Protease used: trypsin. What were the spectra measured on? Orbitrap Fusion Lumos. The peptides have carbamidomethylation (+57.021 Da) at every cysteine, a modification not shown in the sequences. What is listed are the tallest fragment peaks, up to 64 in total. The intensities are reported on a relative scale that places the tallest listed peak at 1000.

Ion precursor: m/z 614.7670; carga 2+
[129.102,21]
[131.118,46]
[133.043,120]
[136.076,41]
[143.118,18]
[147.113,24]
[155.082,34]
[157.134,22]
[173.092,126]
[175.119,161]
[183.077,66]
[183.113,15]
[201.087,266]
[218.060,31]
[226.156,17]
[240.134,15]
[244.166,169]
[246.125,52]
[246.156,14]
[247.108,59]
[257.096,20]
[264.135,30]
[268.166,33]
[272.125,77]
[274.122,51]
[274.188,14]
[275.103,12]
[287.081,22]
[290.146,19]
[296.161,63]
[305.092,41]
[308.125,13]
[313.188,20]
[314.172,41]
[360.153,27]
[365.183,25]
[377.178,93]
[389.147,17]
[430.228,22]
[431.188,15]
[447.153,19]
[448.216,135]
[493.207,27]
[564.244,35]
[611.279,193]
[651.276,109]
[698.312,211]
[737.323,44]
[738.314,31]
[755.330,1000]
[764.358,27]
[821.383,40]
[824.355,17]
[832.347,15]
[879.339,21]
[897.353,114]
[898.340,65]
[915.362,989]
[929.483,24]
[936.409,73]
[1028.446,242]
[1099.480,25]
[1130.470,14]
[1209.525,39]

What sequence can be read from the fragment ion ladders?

The precursor m/z of 614.7670 at charge 2+ translates to a neutral mass of 1227.519 Da.

Start at 19.018 (water plus a proton) and follow the y series from the C-terminus:
y1 175.119: +156.101 = R
y2 290.146: +115.027 = D
y3 377.178: +87.032 = S
y4 448.216: +71.038 = A
y5 611.279: +163.063 = Y
y6 698.312: +87.033 = S
y7 755.330: +57.018 = G
y8 915.362: +160.032 = C(+57.02)
y9 1028.446: +113.084 = L/I
y10 1099.480: +71.034 = A
MH+ exceeds the last y ion by 129.05, corresponding to E

We read the b series from the N-terminus, starting from a proton (1.007):
b2 201.087: +200.080 = a gap that fits A + E (order open)
b3 314.172: +113.085 = L/I

The spectrum is assigned to EALCGSYASDR, calculated mass 1227.519 Da. These steps cannot tell L from I.

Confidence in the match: secure
Identified fragments:
m/z 133.043: imm C(cam)
m/z 136.076: imm Y
m/z 173.092: a2
m/z 175.119: y1
m/z 183.077: b2-H2O
m/z 201.087: b2
m/z 218.060: int. CG
m/z 246.125: int. LC-CO
m/z 274.122: int. LC
m/z 287.081: int. CGS-H2O
m/z 290.146: y2
m/z 296.161: b3-H2O
m/z 305.092: int. CGS
m/z 308.125: int. GSY
m/z 314.172: b3
m/z 360.153: y3-NH3
m/z 377.178: y3
m/z 431.188: y4-NH3
m/z 448.216: y4
m/z 611.279: y5
m/z 698.312: y6
m/z 737.323: y7-H2O
m/z 755.330: y7
m/z 897.353: y8-H2O
m/z 898.340: y8-NH3
m/z 915.362: y8
m/z 1028.446: y9
m/z 1099.480: y10